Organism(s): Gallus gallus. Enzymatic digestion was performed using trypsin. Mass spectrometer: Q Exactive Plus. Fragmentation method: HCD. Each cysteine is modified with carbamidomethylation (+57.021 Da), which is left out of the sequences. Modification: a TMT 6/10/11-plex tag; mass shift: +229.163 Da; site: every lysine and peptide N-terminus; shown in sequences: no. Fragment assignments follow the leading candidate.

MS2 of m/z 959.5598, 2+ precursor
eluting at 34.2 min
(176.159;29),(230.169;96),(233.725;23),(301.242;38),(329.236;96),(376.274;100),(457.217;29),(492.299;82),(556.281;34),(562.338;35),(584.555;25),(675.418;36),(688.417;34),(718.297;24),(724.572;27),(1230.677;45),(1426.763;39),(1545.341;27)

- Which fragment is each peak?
  376.274 → y1 +K
562.338 → y3 +AD
675.418 → y4 +I
1230.677 → y9
329.236 → b1 +V
492.299 → b2 +Y
688.417 → b4 +PV
301.242 → a1
230.169 → whole tag

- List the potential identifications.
  VYPVPDMLVIADK, 0.99

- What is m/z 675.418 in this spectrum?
  m/z 675.418 is assigned as y4, that is, the last 4 residues (IADK), charge 1+.

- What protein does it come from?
  DNA polymerase epsilon subunit 2 (POLE2, Q5ZKQ6), residues 471 to 483.

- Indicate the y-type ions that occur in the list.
  y1, y3, y4 and y9.

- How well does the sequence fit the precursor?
  The expected m/z is 959.5598, making the error 0.0 ppm.